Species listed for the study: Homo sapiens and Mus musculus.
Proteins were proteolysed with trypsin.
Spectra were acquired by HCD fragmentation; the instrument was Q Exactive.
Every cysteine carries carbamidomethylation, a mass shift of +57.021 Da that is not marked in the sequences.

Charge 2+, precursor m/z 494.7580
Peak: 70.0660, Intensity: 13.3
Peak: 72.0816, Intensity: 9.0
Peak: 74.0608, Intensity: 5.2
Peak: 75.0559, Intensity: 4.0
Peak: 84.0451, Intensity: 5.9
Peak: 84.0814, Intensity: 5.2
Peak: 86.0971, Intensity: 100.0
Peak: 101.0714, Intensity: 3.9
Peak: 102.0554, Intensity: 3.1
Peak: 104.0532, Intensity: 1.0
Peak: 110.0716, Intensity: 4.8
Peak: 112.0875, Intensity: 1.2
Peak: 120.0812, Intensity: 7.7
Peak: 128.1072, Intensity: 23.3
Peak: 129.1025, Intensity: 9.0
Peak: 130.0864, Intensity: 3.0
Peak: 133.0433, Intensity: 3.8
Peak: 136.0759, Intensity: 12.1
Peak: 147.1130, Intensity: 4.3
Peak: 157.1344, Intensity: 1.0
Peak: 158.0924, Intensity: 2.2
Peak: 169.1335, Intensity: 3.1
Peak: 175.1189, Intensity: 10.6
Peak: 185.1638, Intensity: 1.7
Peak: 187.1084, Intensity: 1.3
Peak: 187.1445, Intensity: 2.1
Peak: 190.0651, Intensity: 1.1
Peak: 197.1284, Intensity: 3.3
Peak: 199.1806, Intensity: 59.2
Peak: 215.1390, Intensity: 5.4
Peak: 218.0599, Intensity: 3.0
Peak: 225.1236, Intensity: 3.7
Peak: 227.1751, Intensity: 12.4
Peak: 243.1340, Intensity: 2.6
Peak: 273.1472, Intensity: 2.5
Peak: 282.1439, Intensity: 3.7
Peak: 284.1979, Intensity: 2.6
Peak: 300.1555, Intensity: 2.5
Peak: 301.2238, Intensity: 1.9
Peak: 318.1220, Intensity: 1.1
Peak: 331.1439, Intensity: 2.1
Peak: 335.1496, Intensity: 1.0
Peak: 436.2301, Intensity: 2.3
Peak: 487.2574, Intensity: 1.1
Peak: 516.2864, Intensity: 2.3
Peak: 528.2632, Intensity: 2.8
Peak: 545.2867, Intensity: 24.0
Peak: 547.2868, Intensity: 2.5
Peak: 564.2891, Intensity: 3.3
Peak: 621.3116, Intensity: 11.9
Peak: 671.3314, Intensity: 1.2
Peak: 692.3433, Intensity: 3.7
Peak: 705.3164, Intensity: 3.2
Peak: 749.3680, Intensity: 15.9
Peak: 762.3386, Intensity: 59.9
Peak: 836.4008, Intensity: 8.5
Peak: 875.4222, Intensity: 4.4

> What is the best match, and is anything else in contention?
LIGCPLCR - high

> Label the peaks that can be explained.
- Imm-P, 70.07
- Imm-L/I, 86.10
- Imm-R-17, 112.09
- Imm-C(cam), 133.04
- y(1)-17, 158.09
- y(1), 175.12
- internal GC-28, 190.07
- a(2), 199.18
- internal GC, 218.06
- b(2), 227.18
- y(4)^2+, 273.15
- b(3), 284.20
- y(2)-17, 318.12
- internal IGC, 331.14
- y(2), 335.15
- y(4)-17, 528.26
- y(4), 545.29
- y(5), 705.32
- y(6), 762.34
- y(7), 875.42